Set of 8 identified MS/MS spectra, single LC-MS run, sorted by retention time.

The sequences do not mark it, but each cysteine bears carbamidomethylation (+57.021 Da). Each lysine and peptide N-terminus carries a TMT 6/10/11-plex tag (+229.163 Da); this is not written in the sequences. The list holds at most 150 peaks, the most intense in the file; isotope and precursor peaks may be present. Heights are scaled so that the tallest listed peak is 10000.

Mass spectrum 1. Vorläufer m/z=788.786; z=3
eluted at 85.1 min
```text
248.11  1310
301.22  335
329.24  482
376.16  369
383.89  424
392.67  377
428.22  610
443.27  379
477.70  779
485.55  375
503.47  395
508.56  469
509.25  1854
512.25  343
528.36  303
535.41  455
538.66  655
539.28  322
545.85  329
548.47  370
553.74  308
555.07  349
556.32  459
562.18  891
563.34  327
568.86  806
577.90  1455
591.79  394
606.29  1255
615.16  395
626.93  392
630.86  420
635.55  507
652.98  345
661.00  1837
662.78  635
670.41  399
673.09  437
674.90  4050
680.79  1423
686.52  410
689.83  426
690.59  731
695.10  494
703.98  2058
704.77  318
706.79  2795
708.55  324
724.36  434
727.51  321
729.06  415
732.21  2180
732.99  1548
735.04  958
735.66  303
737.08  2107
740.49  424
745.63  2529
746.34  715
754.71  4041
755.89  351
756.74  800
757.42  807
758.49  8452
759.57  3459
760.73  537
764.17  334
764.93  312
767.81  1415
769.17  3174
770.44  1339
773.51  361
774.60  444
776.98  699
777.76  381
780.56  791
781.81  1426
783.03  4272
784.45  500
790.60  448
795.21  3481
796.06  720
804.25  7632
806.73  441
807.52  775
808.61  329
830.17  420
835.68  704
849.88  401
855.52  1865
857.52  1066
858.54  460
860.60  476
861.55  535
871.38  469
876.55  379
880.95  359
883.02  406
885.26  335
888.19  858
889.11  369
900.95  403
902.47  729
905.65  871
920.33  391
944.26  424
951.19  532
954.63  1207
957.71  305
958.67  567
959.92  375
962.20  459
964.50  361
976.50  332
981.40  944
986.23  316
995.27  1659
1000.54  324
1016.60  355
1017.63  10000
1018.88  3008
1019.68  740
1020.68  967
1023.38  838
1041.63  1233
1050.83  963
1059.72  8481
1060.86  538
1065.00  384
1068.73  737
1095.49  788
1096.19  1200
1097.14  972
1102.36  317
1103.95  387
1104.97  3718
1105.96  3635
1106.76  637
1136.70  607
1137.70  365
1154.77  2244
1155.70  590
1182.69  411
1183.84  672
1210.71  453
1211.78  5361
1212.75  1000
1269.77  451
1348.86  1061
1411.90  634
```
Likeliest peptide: RQPCVQALSHTVPVWK [high, 99%]
Source protein: Multiple epidermal growth factor-like domains protein 6 (MEGF6, O75095)
Species: Homo sapiens
Measured neutral mass: 2363.336 Da
Matched peaks:
562.18  y2
563.34  y2 isotope
568.86  b13+++
703.98  b10++
745.63  b11-H2O++
754.71  b11++
758.49  y4
759.57  y4 isotope
783.03  prec-H2O+++
795.21  b12-H2O++
804.25  b12++
857.52  y5
858.54  y5 isotope
958.67  y6
995.27  b15++
1041.63  a7
1269.77  b9

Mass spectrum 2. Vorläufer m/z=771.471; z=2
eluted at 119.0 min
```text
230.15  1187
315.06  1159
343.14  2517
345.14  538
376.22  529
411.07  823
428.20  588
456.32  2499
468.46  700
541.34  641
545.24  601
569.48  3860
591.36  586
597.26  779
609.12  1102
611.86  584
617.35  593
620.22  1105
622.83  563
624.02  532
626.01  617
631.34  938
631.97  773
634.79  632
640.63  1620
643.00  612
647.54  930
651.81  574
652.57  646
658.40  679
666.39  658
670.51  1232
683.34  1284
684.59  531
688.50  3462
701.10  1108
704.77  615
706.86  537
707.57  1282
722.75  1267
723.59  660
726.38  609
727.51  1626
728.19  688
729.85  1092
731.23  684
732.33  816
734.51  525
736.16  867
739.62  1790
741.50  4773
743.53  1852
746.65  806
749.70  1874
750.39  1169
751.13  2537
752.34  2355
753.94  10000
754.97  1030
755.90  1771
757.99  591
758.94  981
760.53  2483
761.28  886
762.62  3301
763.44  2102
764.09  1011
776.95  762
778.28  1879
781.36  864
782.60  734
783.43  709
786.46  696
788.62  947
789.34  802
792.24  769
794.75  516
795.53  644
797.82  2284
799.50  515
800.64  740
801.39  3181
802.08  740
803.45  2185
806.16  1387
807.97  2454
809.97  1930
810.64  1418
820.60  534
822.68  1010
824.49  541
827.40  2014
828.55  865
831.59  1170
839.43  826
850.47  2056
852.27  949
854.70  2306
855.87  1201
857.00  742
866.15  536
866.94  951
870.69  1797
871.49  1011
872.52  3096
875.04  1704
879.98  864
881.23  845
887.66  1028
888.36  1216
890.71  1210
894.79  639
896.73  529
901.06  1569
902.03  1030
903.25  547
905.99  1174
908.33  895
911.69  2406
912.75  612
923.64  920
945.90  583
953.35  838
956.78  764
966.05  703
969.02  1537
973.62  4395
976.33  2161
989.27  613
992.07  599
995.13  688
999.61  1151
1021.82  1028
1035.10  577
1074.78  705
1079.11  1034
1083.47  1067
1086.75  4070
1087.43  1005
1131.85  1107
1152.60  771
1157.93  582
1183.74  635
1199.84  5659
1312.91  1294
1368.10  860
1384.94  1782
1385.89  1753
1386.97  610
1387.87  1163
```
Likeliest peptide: LLLTAIGYGHVR [high, 99%]
Measured neutral mass: 1540.927 Da
Matched peaks:
343.14  b1
456.32  b2
468.46  y4
569.48  b3
631.34  y5
652.57  b4-H2O
670.51  b4
688.50  y6
741.50  b5
762.62  prec-H2O++
801.39  y7
854.70  b6
855.87  b6 isotope
872.52  y8
911.69  b7
912.75  b7 isotope
973.62  y9
1074.78  b8
1086.75  y10
1131.85  b9
1199.84  y11

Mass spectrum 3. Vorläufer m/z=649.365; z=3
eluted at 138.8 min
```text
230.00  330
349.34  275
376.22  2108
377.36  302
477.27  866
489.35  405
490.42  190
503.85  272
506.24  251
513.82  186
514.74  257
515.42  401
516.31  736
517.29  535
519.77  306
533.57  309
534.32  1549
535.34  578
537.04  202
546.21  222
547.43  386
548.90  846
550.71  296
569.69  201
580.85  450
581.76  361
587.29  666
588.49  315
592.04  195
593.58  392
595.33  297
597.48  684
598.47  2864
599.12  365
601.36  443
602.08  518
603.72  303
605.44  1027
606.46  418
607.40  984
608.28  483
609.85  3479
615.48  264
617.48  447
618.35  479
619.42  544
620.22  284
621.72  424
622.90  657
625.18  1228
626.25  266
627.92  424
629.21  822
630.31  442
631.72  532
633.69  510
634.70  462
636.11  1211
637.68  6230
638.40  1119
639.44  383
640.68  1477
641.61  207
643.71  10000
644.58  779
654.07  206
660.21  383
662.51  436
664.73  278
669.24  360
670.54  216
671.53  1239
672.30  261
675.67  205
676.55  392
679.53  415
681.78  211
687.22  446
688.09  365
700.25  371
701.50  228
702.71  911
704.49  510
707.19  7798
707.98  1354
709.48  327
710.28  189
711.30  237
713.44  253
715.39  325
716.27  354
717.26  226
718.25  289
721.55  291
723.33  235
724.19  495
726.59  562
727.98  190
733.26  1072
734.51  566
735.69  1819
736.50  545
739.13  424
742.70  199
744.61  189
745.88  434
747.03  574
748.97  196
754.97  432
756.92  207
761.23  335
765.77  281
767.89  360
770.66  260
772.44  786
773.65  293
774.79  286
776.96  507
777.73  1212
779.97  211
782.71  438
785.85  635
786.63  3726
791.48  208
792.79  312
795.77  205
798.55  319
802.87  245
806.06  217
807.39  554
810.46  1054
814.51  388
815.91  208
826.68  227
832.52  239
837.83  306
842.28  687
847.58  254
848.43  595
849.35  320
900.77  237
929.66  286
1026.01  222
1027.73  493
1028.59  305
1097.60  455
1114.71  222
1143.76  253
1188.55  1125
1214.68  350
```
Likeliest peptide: GIYFSMVSVQAGTK [high, 99%]
Source protein: ATP-dependent translocase ABCB1 (ABCB1, P08183)
Species: Homo sapiens
Measured neutral mass: 1945.073 Da
Matched peaks:
376.22  y1
377.36  y1 isotope
477.27  y2
534.32  y3
548.90  b8-H2O++
598.47  b9-H2O++
605.44  y4
606.46  y4 isotope
607.40  b9++
609.85  y10-H2O++
643.71  prec-H2O+++
671.53  b10++
707.19  b11++
733.26  y5
735.69  b12++
832.52  y6

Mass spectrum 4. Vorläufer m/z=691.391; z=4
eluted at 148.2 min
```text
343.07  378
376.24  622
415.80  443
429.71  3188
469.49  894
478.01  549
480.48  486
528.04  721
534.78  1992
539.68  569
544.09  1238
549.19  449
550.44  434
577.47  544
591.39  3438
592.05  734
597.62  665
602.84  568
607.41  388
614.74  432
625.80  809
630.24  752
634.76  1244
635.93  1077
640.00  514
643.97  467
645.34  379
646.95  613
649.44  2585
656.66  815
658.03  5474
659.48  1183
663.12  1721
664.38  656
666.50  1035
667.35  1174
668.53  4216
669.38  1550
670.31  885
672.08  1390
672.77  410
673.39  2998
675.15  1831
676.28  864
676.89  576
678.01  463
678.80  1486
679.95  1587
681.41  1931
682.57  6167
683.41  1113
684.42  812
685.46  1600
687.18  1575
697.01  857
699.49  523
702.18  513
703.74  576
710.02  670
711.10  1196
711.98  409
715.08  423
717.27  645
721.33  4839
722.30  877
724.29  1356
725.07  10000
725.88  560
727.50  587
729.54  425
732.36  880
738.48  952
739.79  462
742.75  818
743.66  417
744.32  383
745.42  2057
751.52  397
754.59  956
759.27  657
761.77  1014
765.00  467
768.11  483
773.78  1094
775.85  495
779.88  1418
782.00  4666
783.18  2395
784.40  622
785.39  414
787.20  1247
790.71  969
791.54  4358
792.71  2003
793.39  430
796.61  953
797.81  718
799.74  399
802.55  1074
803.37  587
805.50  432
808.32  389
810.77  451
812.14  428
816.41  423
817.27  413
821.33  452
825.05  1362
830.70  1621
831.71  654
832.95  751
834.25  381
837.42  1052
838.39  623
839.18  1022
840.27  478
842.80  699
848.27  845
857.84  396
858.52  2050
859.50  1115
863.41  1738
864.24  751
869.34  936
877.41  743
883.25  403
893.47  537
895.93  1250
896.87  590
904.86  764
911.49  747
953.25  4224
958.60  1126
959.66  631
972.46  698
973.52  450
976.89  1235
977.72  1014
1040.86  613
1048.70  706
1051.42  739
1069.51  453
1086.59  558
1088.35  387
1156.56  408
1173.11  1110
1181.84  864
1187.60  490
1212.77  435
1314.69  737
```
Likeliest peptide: YRIPVPILPGLPMNNHGNYIVR [high, 99%]
Source protein: Electron transfer flavoprotein-ubiquinone oxidoreductase, mitochondrial (ETFDH, Q16134)
Species: Homo sapiens
Measured neutral mass: 2761.535 Da
Matched peaks:
429.71  b5++ or y7++
591.39  b8++
658.03  y11++
664.38  y5
668.53  b10++
687.18  prec-H2O++++
721.33  y6
722.30  y6 isotope
725.07  b11++
742.75  y13++
773.78  b12++
791.54  y14++
839.18  b13++
848.27  y15++
858.52  y7 or b5
953.25  b15++ or y17++
972.46  y8
973.52  y8 isotope
1086.59  y9
1181.84  b8
1314.69  y11

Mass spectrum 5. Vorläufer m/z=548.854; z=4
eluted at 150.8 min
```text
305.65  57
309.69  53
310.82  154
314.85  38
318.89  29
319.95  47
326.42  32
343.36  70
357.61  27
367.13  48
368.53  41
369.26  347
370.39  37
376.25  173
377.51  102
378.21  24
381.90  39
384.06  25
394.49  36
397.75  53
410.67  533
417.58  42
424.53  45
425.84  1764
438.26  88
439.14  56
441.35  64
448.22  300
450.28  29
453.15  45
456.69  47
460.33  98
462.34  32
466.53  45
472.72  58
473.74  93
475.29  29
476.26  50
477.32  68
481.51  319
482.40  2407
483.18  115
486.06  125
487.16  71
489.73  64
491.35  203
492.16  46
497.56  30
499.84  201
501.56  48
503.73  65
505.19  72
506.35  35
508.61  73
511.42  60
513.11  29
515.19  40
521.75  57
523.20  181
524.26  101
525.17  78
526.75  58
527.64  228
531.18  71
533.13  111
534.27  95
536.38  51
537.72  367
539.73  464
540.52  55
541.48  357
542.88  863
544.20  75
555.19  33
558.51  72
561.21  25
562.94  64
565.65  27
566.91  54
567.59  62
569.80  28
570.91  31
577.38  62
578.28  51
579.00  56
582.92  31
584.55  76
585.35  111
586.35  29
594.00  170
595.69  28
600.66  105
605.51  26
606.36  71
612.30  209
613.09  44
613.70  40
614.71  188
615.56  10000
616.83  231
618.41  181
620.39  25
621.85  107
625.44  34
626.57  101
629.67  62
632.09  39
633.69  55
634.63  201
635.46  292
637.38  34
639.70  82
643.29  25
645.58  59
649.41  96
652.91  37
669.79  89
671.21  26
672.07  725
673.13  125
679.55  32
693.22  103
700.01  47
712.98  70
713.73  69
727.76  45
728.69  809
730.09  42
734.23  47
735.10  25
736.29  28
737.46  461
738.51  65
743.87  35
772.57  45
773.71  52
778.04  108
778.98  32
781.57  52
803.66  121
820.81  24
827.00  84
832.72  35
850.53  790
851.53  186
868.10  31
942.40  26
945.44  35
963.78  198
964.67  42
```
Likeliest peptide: LPTPVLLPYKPQVIR [high, 99%]
Source protein: MMS19 nucleotide excision repair protein homolog (MMS19, Q96T76)
Species: Homo sapiens
Measured neutral mass: 2191.387 Da
Matched peaks:
410.67  y8+++
425.84  b6++
482.40  b7++
541.48  b3
615.56  y8++
672.07  y9++
728.69  y10++
737.46  b5
738.51  b5 isotope
850.53  b6
851.53  b6 isotope

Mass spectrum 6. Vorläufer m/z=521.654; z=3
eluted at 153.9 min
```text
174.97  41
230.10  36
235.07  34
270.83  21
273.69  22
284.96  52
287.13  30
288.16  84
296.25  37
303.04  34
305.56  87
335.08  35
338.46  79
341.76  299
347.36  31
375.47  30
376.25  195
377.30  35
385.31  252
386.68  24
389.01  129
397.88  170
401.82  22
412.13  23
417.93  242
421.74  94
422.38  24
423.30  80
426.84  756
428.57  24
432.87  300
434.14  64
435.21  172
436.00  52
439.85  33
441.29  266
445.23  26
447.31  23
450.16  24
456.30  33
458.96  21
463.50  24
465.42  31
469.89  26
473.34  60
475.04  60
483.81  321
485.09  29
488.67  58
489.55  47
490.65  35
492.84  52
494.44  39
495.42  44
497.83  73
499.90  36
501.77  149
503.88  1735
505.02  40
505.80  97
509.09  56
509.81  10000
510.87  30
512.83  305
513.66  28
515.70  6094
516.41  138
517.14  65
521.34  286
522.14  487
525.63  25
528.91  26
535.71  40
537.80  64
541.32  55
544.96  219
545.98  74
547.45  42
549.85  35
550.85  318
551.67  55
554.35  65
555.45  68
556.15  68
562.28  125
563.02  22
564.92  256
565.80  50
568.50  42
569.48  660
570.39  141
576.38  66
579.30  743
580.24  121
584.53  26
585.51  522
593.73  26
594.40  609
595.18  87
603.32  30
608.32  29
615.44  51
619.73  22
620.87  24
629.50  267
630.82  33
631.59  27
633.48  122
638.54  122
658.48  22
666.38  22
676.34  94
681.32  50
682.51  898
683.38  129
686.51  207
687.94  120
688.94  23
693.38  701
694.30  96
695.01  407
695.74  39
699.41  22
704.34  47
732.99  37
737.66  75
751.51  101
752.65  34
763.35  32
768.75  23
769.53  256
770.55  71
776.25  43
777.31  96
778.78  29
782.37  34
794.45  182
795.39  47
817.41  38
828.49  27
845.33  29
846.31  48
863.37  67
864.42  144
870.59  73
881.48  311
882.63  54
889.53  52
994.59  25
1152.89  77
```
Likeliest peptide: LILISTNGSFIR [high, 99%]
Source protein: WD repeat-containing protein 82 (WDR82, Q6UXN9)
Species: Homo sapiens
Measured neutral mass: 1561.940 Da
Matched peaks:
341.76  b4++
385.31  b5++
426.84  b6-H2O++
441.29  y8++
483.81  b7-H2O++
515.70  prec-H2O+++
564.92  b9++
569.48  b3
570.39  b3 isotope
579.30  y5
580.24  y5 isotope
629.50  b10-H2O++
682.51  b4
683.38  b4 isotope
693.38  y6
694.30  y6 isotope
695.01  b11++
769.53  b5
770.55  b5 isotope
881.48  y8
882.63  y8 isotope

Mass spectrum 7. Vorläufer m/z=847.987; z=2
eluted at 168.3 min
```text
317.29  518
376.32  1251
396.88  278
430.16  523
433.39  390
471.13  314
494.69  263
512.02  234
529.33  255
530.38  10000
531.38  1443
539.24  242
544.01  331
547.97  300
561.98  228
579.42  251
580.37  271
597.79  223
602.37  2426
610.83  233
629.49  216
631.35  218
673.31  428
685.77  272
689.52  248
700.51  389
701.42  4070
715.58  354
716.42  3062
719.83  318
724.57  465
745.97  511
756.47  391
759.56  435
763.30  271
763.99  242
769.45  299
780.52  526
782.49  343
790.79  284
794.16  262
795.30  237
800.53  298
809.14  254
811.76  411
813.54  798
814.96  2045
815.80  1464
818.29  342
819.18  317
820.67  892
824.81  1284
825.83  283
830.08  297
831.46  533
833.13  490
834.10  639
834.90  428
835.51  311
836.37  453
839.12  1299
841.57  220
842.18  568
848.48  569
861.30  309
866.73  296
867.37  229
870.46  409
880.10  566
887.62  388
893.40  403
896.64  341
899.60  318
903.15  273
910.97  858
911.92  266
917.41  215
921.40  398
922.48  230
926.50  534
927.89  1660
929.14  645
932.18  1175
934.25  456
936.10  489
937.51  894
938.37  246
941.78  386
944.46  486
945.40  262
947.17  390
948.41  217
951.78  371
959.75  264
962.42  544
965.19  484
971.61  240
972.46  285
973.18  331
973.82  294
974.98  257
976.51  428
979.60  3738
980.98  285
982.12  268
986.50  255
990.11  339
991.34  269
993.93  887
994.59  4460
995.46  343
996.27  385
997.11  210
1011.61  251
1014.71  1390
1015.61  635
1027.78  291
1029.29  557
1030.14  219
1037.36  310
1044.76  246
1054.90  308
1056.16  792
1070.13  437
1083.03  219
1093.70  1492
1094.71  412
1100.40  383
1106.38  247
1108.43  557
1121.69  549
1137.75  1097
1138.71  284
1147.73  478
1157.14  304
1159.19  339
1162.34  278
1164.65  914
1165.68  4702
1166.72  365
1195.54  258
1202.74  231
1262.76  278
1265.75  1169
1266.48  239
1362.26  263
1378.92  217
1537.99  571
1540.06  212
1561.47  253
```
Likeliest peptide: SLTAVFMWPGK [high, 99%]
Source protein: Equilibrative nucleoside transporter 1 (SLC29A1, Q99808)
Species: Homo sapiens
Measured neutral mass: 1693.959 Da
Matched peaks:
317.29  b1
376.32  y1
433.39  y2
530.38  y3
531.38  b3
602.37  b4
701.42  b5
716.42  y4
839.12  prec-H2O++
979.60  b7
994.59  y6
995.46  y6 isotope
1093.70  y7
1094.71  y7 isotope
1137.75  a8
1164.65  y8
1165.68  b8
1166.72  b8 isotope
1262.76  b9
1265.75  y9
1378.92  y10

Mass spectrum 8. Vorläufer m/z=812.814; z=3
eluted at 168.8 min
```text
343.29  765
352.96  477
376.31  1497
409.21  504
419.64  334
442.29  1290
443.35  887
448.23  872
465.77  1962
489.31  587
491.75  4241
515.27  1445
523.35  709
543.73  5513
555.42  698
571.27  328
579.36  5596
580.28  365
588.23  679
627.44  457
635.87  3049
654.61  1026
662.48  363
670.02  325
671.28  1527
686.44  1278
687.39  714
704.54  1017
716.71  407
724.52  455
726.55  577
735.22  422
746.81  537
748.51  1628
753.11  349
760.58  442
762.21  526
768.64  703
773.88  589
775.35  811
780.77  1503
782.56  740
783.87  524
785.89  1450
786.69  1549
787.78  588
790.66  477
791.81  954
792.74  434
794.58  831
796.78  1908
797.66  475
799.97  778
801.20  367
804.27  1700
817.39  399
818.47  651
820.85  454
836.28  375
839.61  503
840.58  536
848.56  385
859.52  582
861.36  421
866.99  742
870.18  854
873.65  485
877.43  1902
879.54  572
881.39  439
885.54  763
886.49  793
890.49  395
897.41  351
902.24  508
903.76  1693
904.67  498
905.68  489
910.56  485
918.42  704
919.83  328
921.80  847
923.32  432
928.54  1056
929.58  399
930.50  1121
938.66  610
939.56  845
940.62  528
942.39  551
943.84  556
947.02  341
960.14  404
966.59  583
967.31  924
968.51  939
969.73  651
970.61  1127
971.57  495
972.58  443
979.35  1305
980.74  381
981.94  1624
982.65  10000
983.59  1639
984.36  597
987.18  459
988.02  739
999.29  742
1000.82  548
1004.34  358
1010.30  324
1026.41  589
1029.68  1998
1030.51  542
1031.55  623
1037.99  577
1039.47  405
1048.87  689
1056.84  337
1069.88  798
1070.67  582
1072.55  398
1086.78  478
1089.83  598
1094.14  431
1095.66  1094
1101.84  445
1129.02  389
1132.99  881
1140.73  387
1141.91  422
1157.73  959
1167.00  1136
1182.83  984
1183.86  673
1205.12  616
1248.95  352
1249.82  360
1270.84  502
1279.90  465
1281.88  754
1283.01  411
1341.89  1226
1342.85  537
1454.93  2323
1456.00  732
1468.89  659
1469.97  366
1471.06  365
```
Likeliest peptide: TVNCLLVGAIAIPHCVLK [high, 99%]
Source protein: Polynucleotide 5'-hydroxyl-kinase NOL9 (NOL9, Q5SY16)
Species: Homo sapiens
Measured neutral mass: 2435.420 Da
Matched peaks:
376.31  y1
491.75  y6++
543.73  b8++
579.36  b9++
635.87  b10++
686.44  b4-H2O
704.54  y11++ or b4
748.51  y4
885.54  y5
930.50  b6
982.65  y6
983.59  y6 isotope
1029.68  b7
1030.51  b7 isotope
1095.66  y7
1157.73  b9
1270.84  b10
1279.90  y9
1341.89  b11
1342.85  b11 isotope
1454.93  b12
1456.00  b12 isotope

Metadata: Sample organism: Homo sapiens. The study engineers an Fc-based transport vehicle binding CD98hc (SLC3A2) to carry antibodies across the blood-brain barrier, and characterises its kinetics and biodistribution in knock-in mice and cynomolgus monkeys. These runs are TMT-multiplexed proteomics of isolated brain vessels (capillaries), likely used to profile membrane transporter targets such as CD98hc at the blood-brain barrier. The runs are two TMT sets, each split into 8 high-pH fractions. Digestion of the proteins employed trypsin. The instrument in this experiment was Orbitrap Fusion; ions were fragmented by CID. The fragment scans are low resolution (about ±0.5 m/z).